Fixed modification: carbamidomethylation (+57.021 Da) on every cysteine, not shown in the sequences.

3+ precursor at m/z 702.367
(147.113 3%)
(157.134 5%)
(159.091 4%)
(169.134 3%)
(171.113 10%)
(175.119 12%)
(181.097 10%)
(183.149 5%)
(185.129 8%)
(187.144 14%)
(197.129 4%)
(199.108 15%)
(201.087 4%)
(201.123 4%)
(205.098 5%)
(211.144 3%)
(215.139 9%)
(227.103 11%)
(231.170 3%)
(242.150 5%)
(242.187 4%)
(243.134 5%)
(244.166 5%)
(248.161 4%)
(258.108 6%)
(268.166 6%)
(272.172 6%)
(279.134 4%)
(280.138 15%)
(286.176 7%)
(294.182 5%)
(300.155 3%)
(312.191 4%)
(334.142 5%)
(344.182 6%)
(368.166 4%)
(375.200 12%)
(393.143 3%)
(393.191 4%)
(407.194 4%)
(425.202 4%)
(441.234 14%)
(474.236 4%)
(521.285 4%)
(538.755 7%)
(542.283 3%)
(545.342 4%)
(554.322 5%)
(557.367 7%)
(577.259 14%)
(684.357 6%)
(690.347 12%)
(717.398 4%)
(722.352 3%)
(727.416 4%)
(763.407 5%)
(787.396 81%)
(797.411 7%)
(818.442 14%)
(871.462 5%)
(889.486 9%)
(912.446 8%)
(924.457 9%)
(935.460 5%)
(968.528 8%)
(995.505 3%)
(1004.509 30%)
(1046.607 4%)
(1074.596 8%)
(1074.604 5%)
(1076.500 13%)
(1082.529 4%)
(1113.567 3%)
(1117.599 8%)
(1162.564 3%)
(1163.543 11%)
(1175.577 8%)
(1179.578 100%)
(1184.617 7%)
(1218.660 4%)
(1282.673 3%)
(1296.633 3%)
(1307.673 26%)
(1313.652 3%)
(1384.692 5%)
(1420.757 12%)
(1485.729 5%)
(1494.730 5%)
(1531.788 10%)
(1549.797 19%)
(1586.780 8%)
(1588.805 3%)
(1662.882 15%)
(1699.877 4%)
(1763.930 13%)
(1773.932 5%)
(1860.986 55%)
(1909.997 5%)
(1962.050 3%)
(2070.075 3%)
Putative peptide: (+42.01)-TTPTIELKPSAHPLSDAER
Conf.: 99%
PTMs: acetylation on the N-terminus
Chemical formula: C91H149N25O32
Theoretical neutral mass: 2104.0800 Da
Share of listed intensity explained: 59%
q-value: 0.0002
Protein's organism: Streptomyces rimosus
Order taken from the database: S10-A11, S15-D16, A17-E18
Matched peaks: {"171.113": "internal TP-28", "175.119": "y1", "181.097": "internal TP-18", "183.149": "internal PL-28", "187.144": "internal TI-28", "197.129": "internal TI-18", "199.108": "internal TP", "201.087": "internal AE", "201.123": "internal LS", "211.144": "internal PL", "215.139": "internal TI", "227.103": "b2-18", "242.187": "internal LK", "243.134": "internal IE", "294.182": "internal PTI-18", "300.155": "internal TPT", "312.191": "internal PTI", "344.182": "internal TIE", "375.200": "y3", "393.191": "internal PSAH", "425.202": "b4-18", "441.234": "internal PTIE", "554.322": "internal PTIEL", "577.259": "y5", "690.347": "y6", "787.396": "y7", "924.457": "y8", "1082.529": "y10", "1179.578": "y11", "1307.673": "y12", "1420.757": "y13", "1531.788": "y14-18", "1549.797": "y14", "1662.882": "y15", "1763.930": "y16", "1860.986": "y17", "1962.050": "y18"}

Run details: The material is from Streptomyces rimosus subsp. rimosus. Conditions of this sample: material: cells. Peptides were produced with trypsin as the protease. Data acquired on Q Exactive HF. The software merged each recognised isotope cluster into one peak at charge 1.